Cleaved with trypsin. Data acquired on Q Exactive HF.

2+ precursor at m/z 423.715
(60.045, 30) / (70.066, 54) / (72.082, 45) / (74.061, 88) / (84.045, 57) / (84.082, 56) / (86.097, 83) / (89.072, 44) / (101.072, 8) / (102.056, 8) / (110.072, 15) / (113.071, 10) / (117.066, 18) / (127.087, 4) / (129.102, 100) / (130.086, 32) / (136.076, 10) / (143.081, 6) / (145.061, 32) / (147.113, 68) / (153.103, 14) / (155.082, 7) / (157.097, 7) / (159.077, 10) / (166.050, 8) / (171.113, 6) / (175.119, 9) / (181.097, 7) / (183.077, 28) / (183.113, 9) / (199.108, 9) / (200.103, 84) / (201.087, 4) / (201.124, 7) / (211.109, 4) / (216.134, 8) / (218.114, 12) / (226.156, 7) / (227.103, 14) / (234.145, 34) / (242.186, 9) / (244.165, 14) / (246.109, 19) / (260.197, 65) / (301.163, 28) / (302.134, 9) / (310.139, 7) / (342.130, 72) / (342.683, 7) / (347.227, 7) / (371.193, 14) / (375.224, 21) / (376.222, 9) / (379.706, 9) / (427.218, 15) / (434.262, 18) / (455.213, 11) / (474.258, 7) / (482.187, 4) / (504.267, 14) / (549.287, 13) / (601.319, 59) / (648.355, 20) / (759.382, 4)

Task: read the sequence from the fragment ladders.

Precursor m/z 423.715, charge 2+, neutral mass 845.415 Da.

The y ladder begins at 19.018 (water plus a proton) and is read from the C-terminus:
y1 147.113: +128.095 = K
y2 260.197: +113.084 = L/I
y3 375.224: +115.027 = D
y4 504.267: +129.043 = E
y5 601.319: +97.052 = P
y7 759.382: +158.063 = tentatively A + S, or G + T, order unknown
MH+ exceeds the last y ion by 87.04, corresponding to S

Series: b; read from: N-terminus; start: a proton (1.007):
b2 145.061: +144.054 = tentatively G + S, order unknown
b3 246.109: +101.048 = T

From b 145.061, y 759.382 and the neutral mass: 57.01 = G

The peptide SGTPEDLK is the match, with a theoretical mass of 845.413 Da. The steps do not tell L from I, so the letters chosen there are not shown by the ladders.

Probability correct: 99%
Fragment ions: 60.045 a1 | 70.066 imm. P | 74.061 imm. T | 84.045 imm. E-H2O | 84.082 imm. K-NH3 | 86.097 imm. L/I | 102.056 imm. E | 117.066 a2 | 129.102 y1-H2O | 130.086 y1-NH3 | 145.061 b2 | 147.113 y1 | 218.114 a3 | 242.186 y2-H2O | 246.109 b3 | 260.197 y2 | 301.163 y5++ | 342.130 internal PED | 342.683 y6-H2O++ | 371.193 y7-H2O++ | 375.224 y3 | 455.213 internal PEDL | 504.267 y4 | 601.319 y5 | 759.382 y7